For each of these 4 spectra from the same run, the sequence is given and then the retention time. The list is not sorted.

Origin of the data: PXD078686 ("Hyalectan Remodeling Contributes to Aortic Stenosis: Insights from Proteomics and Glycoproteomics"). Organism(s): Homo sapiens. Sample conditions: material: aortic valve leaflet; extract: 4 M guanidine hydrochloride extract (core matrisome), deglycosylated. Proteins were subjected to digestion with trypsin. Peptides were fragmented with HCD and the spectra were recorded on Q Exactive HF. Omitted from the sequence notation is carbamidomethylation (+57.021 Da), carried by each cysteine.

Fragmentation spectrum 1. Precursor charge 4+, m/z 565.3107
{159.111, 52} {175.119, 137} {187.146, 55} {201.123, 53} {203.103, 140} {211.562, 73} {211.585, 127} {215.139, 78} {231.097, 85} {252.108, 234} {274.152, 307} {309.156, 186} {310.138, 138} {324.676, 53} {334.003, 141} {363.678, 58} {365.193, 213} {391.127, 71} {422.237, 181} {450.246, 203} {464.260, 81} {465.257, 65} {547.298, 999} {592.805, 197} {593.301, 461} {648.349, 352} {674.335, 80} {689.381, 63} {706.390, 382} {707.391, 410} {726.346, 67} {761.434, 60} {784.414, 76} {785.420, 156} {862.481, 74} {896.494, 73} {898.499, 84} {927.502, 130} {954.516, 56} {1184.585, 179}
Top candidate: TECIKPVVQEVLTITPFQR
Certainty: confident
Peak identities:
{159.111, 52}(unknown) {175.119, 137}(y1) {187.146, 55}(int LT-CO) {201.123, 53}(unknown) {203.103, 140}(a2) {211.562, 73}(unknown) {211.585, 127}(unknown) {215.139, 78}(int LT) {231.097, 85}(b2) {252.108, 234}(unknown) {274.152, 307}(y4++) {309.156, 186}(unknown) {310.138, 138}(unknown) {324.676, 53}(y5++) {334.003, 141}(unknown) {363.678, 58}(unknown) {365.193, 213}(unknown) {391.127, 71}(b3) {422.237, 181}(unknown) {450.246, 203}(y3) {464.260, 81}(b8++) {465.257, 65}(unknown) {547.298, 999}(y4) {592.805, 197}(b10++) {593.301, 461}(unknown) {648.349, 352}(y5) {674.335, 80}(unknown) {689.381, 63}(unknown) {706.390, 382}(unknown) {707.391, 410}(y12-NH3++) {726.346, 67}(unknown) {761.434, 60}(y6) {784.414, 76}(unknown) {785.420, 156}(unknown) {862.481, 74}(y7) {896.494, 73}(b16-NH3++) {898.499, 84}(unknown) {927.502, 130}(b8) {954.516, 56}(unknown) {1184.585, 179}(b10)
Retention time: 79.1 min

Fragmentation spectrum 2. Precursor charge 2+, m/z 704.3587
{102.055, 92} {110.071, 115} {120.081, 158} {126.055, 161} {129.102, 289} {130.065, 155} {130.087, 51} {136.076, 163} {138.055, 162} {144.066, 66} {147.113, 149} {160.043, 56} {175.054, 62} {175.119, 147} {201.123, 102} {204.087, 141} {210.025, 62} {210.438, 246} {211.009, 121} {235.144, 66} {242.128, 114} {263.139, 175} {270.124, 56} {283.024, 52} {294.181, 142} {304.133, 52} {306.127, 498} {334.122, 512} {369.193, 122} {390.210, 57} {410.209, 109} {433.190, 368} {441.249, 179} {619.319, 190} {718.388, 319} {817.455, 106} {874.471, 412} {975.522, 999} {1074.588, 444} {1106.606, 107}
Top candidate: M[+15.9949]WVTGVVTQGASR
Certainty: confident
Peak identities:
{102.055, 92}(unknown) {110.071, 115}(unknown) {120.081, 158}(unknown) {126.055, 161}(unknown) {129.102, 289}(unknown) {130.065, 155}(unknown) {130.087, 51}(unknown) {136.076, 163}(unknown) {138.055, 162}(unknown) {144.066, 66}(unknown) {147.113, 149}(unknown) {160.043, 56}(unknown) {175.054, 62}(unknown) {175.119, 147}(y1) {201.123, 102}(int VT) {204.087, 141}(unknown) {210.025, 62}(unknown) {210.438, 246}(unknown) {211.009, 121}(unknown) {235.144, 66}(unknown) {242.128, 114}(unknown) {263.139, 175}(unknown) {270.124, 56}(b2-CH4SO) {283.024, 52}(unknown) {294.181, 142}(unknown) {304.133, 52}(unknown) {306.127, 498}(a2) {334.122, 512}(b2) {369.193, 122}(b3-CH4SO) {390.210, 57}(y4) {410.209, 109}(unknown) {433.190, 368}(b3) {441.249, 179}(unknown) {619.319, 190}(y6) {718.388, 319}(y7) {817.455, 106}(y8) {874.471, 412}(y9) {975.522, 999}(y10) {1074.588, 444}(y11) {1106.606, 107}(unknown)
Retention time: 44.8 min

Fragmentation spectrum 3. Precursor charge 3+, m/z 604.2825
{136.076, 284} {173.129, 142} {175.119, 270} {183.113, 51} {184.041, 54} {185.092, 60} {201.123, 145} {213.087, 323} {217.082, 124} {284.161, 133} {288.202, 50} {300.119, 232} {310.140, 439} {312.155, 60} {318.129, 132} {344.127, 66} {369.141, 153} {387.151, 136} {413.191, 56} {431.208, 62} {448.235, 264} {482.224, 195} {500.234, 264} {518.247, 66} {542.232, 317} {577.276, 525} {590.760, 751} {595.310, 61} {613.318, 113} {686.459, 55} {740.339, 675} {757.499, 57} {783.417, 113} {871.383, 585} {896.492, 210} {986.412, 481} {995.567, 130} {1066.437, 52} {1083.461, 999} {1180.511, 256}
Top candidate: ISETSLPPDMYECLR
Certainty: confident
Peak identities:
{136.076, 284}(immonium Y) {173.129, 142}(a2) {175.119, 270}(y1) {183.113, 51}(b2-H2O) {184.041, 54}(unknown) {185.092, 60}(int PD-CO) {201.123, 145}(b2) {213.087, 323}(int PD) {217.082, 124}(int SE) {284.161, 133}(unknown) {288.202, 50}(y2) {300.119, 232}(int SET-H2O) {310.140, 439}(int PPD) {312.155, 60}(b3-H2O) {318.129, 132}(int SET) {344.127, 66}(int PDM) {369.141, 153}(unknown) {387.151, 136}(unknown) {413.191, 56}(unknown) {431.208, 62}(b4) {448.235, 264}(y3) {482.224, 195}(unknown) {500.234, 264}(b5-H2O) {518.247, 66}(b5) {542.232, 317}(y8++) {577.276, 525}(y4) {590.760, 751}(y9++) {595.310, 61}(unknown) {613.318, 113}(b6-H2O) {686.459, 55}(unknown) {740.339, 675}(y5) {757.499, 57}(unknown) {783.417, 113}(unknown) {871.383, 585}(y6) {896.492, 210}(unknown) {986.412, 481}(y7) {995.567, 130}(unknown) {1066.437, 52}(y8-NH3) {1083.461, 999}(y8) {1180.511, 256}(y9)
Retention time: 63.4 min

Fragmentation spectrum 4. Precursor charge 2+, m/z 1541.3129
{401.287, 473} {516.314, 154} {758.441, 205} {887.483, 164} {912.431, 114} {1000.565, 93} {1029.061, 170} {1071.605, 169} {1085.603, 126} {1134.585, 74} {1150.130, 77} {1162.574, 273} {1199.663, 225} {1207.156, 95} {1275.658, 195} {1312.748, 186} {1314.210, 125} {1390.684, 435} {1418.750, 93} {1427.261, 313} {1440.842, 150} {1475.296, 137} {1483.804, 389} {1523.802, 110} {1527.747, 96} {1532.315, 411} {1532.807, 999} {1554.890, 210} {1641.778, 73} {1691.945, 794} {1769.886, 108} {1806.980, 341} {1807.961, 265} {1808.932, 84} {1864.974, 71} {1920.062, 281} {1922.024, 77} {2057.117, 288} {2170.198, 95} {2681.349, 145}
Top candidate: DLPETLNELHLDHNKIQAIELEDLLR
Certainty: confident
Peak identities:
{401.287, 473}(y3) {516.314, 154}(y4) {758.441, 205}(y6) {887.483, 164}(y7) {912.431, 114}(b8) {1000.565, 93}(y8) {1029.061, 170}(y17++) {1071.605, 169}(y9) {1085.603, 126}(y18++) {1134.585, 74}(a10) {1150.130, 77}(y19++) {1162.574, 273}(b10) {1199.663, 225}(y10) {1207.156, 95}(y20++) {1275.658, 195}(b11) {1312.748, 186}(y11) {1314.210, 125}(y22++) {1390.684, 435}(b12) {1418.750, 93}(y24-NH3++) {1427.261, 313}(y24++) {1440.842, 150}(y12) {1475.296, 137}(y25-NH3++) {1483.804, 389}(y25++) {1523.802, 110}(unknown) {1527.747, 96}(b13) {1532.315, 411}(precursor-H2O++) {1532.807, 999}(precursor-NH3++) {1554.890, 210}(y13) {1641.778, 73}(b14) {1691.945, 794}(y14) {1769.886, 108}(b15) {1806.980, 341}(y15) {1807.961, 265}(unknown) {1808.932, 84}(unknown) {1864.974, 71}(unknown) {1920.062, 281}(y16) {1922.024, 77}(unknown) {2057.117, 288}(y17) {2170.198, 95}(y18) {2681.349, 145}(b23)
Retention time: 81.5 min